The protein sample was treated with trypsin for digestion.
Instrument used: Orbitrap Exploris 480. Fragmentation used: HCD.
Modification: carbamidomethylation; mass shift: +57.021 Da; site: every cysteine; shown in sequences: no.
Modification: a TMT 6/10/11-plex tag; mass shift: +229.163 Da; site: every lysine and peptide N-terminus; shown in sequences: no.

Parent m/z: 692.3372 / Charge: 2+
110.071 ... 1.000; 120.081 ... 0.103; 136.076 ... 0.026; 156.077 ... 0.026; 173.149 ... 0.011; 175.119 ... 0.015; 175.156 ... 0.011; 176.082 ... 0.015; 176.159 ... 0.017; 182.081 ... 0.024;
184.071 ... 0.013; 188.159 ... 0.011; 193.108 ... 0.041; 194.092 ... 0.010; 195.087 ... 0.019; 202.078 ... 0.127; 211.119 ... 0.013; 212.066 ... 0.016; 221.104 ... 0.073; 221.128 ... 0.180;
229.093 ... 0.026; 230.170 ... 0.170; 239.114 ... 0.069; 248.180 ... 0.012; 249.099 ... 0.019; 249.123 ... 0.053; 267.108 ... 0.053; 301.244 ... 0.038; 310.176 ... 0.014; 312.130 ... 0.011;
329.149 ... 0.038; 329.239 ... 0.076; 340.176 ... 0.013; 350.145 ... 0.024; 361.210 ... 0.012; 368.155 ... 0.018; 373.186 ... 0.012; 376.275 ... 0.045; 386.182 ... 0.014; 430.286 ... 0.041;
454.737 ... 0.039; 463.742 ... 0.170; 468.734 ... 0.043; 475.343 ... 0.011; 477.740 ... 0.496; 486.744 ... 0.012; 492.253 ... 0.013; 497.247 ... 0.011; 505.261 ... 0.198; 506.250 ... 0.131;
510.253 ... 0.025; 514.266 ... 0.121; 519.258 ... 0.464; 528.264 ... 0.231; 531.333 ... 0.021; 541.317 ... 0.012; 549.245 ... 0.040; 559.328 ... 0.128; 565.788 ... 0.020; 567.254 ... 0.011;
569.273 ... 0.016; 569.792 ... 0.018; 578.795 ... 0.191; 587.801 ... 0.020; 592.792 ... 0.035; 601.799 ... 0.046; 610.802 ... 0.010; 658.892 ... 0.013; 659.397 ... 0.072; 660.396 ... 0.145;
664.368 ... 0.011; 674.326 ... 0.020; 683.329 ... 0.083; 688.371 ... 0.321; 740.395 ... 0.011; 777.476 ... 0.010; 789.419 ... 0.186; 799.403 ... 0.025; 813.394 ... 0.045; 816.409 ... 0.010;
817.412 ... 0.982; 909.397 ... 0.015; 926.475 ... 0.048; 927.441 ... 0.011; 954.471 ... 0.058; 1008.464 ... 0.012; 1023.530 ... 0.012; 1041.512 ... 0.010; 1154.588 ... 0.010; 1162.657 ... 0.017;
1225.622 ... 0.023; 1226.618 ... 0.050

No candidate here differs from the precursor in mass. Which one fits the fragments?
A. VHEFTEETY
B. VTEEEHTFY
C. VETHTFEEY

Candidate B. b and y ion matches: 4 for A, 12 for B and 4 for C.

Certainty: 99%
Ions assigned: H immonium = 110.071; F immonium = 120.081; Y immonium = 136.076; y1 = 182.081; internal HT-CO = 211.119; internal HT-H2O = 221.104; internal TF-CO = 221.128; intact tag = 230.170; internal HT = 239.114; internal EH-H2O = 249.099; internal TF = 249.123; internal EH = 267.108; a1 = 301.244; y2 = 329.149; b1 = 329.239; internal EHT-H2O = 350.145; internal EHT = 368.155; internal HTF = 386.182; b2 = 430.286; b6-H2O^2 = 468.734; b6^2 = 477.740; b7-H2O^2 = 519.258; b7^2 = 528.264; a3 = 531.333; b3-H2O = 541.317; y4-H2O = 549.245; b3 = 559.328; y4 = 567.254; b8-H2O^2 = 592.792; b8^2 = 601.799; precursor-H2O^2 = 683.329; b4 = 688.371; a5 = 789.419; b5-H2O = 799.403; b5 = 817.412; a6 = 926.475; b6 = 954.471